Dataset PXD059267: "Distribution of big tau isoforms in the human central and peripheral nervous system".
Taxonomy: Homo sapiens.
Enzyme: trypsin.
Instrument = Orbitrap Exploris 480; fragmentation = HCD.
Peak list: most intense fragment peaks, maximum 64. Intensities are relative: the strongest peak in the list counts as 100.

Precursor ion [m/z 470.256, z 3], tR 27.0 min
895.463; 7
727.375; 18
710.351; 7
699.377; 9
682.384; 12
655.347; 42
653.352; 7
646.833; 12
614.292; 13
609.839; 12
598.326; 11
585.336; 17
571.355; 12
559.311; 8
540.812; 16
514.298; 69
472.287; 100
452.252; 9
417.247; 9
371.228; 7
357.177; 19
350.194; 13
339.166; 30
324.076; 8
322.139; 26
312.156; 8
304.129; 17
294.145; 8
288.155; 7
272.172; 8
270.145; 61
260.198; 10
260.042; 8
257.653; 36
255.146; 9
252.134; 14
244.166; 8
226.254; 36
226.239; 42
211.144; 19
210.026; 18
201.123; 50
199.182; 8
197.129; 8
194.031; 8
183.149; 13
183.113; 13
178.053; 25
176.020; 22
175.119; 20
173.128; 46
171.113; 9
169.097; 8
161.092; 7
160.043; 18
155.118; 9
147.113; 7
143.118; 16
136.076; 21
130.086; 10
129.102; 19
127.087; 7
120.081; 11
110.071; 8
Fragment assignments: nothing assigned
Sequence: none found